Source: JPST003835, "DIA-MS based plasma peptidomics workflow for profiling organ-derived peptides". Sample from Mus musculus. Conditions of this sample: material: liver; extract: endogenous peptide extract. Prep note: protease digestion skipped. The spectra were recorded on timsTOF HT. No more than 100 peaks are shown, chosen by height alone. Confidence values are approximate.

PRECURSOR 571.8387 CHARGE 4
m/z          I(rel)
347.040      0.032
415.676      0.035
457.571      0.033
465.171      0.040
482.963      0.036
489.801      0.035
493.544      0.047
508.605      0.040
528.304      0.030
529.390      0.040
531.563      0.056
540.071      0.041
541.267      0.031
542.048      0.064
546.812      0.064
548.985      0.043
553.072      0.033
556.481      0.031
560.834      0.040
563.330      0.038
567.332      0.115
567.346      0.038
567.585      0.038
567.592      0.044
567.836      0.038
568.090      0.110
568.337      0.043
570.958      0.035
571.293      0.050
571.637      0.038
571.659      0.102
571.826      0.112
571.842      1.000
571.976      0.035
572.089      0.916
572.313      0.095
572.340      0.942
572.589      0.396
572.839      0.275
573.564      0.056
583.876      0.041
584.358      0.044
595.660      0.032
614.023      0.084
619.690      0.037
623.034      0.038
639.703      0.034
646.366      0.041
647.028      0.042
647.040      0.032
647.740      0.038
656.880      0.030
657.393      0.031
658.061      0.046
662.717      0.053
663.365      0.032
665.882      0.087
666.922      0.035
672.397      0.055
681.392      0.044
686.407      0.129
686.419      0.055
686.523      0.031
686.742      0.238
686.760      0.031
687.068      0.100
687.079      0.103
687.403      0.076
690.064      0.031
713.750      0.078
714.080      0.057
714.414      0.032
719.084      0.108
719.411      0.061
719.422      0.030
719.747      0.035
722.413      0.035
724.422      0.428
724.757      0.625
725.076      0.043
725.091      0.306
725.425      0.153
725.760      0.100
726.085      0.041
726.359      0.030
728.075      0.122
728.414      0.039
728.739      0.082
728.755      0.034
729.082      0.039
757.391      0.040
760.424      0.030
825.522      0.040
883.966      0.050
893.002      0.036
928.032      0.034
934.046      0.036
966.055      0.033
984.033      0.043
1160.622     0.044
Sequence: INSLRLKEYHRLQSKVTAK - very likely, 95%
Modified residues: none
Elemental formula: C101H174N32O28
Calculated monoisotopic mass: 2283.3175 Da
Mass error: +3.6 ppm
Cleavages seen: 8 of 18
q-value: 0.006
Protein: Argininosuccinate synthase (Ass1, P16460)
Location: 394-412
Neutral mass: 2283.326 Da
Order not fixed by the main ion series: L6-K7, Y9-K15, V16-K19
What each peak is: 724.757 y18+++ iso1 | 724.422 y18+++ | 725.091 y18+++ iso2 | 686.742 y17+++ iso1 | 725.425 y18+++ iso3 | 686.407 y17+++ | 567.332 prec-H2O++++ | 687.079 y17+++ iso2 | 665.882 y11++ | 584.358 b5 | 825.522 b7 | 567.585 prec-NH3++++ | 567.836 prec-NH3++++ iso1 | 623.034 b15+++ | 619.690 y15+++ | 934.046 b15++ | 657.393 y16+++ | 656.880 y11-H2O++